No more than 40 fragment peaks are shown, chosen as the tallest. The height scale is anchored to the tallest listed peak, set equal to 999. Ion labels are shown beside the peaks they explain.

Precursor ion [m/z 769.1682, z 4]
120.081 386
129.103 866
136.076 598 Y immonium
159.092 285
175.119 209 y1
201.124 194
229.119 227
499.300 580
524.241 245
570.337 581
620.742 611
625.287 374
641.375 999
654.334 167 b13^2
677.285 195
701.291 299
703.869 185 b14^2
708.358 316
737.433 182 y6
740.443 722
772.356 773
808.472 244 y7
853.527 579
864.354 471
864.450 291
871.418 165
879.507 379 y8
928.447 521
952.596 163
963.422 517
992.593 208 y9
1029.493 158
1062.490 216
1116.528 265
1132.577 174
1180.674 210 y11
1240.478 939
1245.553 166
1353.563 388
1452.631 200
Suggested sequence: KLPETGTHDSAGLVVAGLM[+15.9949]STLAAYGLTKR [good]
Monoisotopic mass: 3072.6278 Da
Mass error: +5.2 ppm
Observed mass: 3072.644 Da
Further peaks fit a co-eluting peptide: TGSETHSDFYDIVLVAAPLNR/3 at m/z 769.06, with 499.300: y4 | 570.337: y5 | 641.375: y6 | 740.443: y7 | 853.527: y8 | 952.596: y9 | 1240.478: b11 | 1353.563: b12 | 1452.631: b13

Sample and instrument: The protease here was trypsin. Acquisition details: instrument Orbitrap Fusion Lumos, fragmentation HCD.